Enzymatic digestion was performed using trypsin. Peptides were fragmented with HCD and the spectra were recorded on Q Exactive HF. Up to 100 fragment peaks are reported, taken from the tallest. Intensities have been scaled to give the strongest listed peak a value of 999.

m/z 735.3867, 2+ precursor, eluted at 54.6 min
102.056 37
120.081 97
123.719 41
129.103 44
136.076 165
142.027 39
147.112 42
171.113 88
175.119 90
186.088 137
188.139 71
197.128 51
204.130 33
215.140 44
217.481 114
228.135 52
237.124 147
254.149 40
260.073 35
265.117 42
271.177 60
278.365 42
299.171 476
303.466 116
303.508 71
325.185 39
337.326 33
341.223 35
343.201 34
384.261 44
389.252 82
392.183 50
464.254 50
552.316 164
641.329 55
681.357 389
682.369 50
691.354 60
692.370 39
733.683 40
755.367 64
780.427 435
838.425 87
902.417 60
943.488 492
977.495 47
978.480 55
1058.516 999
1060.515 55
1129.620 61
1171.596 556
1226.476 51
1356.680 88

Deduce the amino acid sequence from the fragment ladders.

The precursor sits at m/z 735.3867 with charge 2+, so the neutral mass is 1468.759 Da.

Take water plus a proton (19.018) as the start and read the y series from the C-terminus:
y1 175.119: +156.101 = R
y3 389.252: +214.133 = a gap that could be L/I + T
y4 552.316: +163.064 = Y
y5 681.357: +129.041 = E
y6 780.427: +99.070 = V
y7 943.488: +163.061 = Y
y8 1058.516: +115.028 = D
y9 1171.596: +113.080 = L/I
y11 1356.680: +185.084 = a gap that could be A + N, or G + Q
Last y ion to MH+: 113.09 = L/I

Reading the b ions from the N-terminus, with a proton (1.007) as the start:
b2 171.113: +170.106 = a gap that could be A + V, or G + L/I
b3 299.171: +128.058 = Q

From b 171.113, y 1356.680 and the neutral mass: 57.02 = G

So far the sequence reads LGQLDYVEY[214.133]R, with masses in place of the unread parts. L stands for leucine or isoleucine, which have the same mass.

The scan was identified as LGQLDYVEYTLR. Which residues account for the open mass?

The gap of 214.133 is TL, calculated 214.132.
The whole peptide comes to 1468.756 Da, against 1468.759 measured.

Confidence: firm, 99%
Fragment matches: 1058.516: y8; 1171.596: y9; 943.488: y7; 299.171: b3; 780.427: y6; 681.357: y5; 136.076: immonium Y; 552.316: y4; 237.124: internal YT-CO; 186.088: internal GQ; 175.119: y1; 1356.680: y11; 171.113: b2; 389.252: y3; 271.177: a3; 641.329: y10-H2O^2; 197.128: internal TL-H2O; 392.183: internal LDY; 215.140: internal TL; 265.117: internal YT; 102.056: immonium E